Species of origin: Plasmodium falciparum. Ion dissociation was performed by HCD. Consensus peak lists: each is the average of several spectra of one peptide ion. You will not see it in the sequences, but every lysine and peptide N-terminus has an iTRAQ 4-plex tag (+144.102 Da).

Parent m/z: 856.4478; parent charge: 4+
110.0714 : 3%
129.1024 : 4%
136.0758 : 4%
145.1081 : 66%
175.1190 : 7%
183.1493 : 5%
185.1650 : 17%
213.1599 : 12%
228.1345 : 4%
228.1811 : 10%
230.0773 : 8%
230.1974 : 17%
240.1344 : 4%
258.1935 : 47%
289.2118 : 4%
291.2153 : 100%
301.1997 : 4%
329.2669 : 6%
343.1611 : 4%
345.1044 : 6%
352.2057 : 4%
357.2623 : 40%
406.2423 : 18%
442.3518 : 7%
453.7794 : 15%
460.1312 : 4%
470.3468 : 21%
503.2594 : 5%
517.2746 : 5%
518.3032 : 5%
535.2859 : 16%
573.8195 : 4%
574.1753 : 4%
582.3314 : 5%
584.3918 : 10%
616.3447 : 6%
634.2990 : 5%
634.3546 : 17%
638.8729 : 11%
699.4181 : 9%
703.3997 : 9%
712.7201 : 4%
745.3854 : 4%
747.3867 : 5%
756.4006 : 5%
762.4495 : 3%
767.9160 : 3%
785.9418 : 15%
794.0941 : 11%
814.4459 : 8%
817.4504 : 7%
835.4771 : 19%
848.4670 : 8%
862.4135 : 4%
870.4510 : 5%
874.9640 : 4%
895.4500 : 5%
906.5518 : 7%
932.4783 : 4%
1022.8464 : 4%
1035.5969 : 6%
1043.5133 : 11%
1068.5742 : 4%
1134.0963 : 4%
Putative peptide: LVLNDDNDIMKDDVEELQEKVEDK [near certain, 99%]
PTMs: only the fixed ones | Elemental formula: C135[13C]12H244N34[15N]4O52S | Theoretical neutral mass: 3421.7622 Da | Intensity explained: 84% | Cleavages seen: 22 of 23 | Order not shown by the fragments: N7-D8
Fragment annotation:
110.0714 : 3% <none>
129.1024 : 4% <none>
136.0758 : 4% <none>
145.1081 : 66% <tag ion>
175.1190 : 7% <none>
183.1493 : 5% <none>
185.1650 : 17% <int VL-CO>
213.1599 : 12% <int VL>
228.1345 : 4% <int LN>
228.1811 : 10% <none>
230.0773 : 8% <int ND>
230.1974 : 17% <a1>
240.1344 : 4% <none>
258.1935 : 47% <b1>
289.2118 : 4% <none>
291.2153 : 100% <y1>
301.1997 : 4% <none>
329.2669 : 6% <a2>
343.1611 : 4% <int LND>
345.1044 : 6% <int NDD>
352.2057 : 4% <none>
357.2623 : 40% <b2>
406.2423 : 18% <y2>
442.3518 : 7% <a3>
453.7794 : 15% <y5²⁺>
460.1312 : 4% <int DDND>
470.3468 : 21% <b3>
503.2594 : 5% <int KDD>
517.2746 : 5% <y3-H2O>
518.3032 : 5% <y6²⁺>
535.2859 : 16% <y3>
573.8195 : 4% <y7-NH3²⁺>
574.1753 : 4% <none>
582.3314 : 5% <y7²⁺>
584.3918 : 10% <b4>
616.3447 : 6% <y4-H2O>
634.2990 : 5% <int MKDD>
634.3546 : 17% <y4>
638.8729 : 11% <y8²⁺>
699.4181 : 9% <b5>
703.3997 : 9% <y9²⁺>
712.7201 : 4% <y14³⁺>
745.3854 : 4% <none>
747.3867 : 5% <none>
756.4006 : 5% <y15³⁺>
762.4495 : 3% <none>
767.9160 : 3% <y10²⁺>
785.9418 : 15% <none>
794.0941 : 11% <y16³⁺>
814.4459 : 8% <b6>
817.4504 : 7% <y11²⁺>
835.4771 : 19% <none>
848.4670 : 8% <none>
862.4135 : 4% <none>
870.4510 : 5% <y18³⁺>
874.9640 : 4% <y12²⁺>
895.4500 : 5% <b13²⁺>
906.5518 : 7% <y5>
932.4783 : 4% <y13²⁺>
1022.8464 : 4% <y22³⁺>
1035.5969 : 6% <y6>
1043.5133 : 11% <b8>
1068.5742 : 4% <y14²⁺>
1134.0963 : 4% <y15²⁺>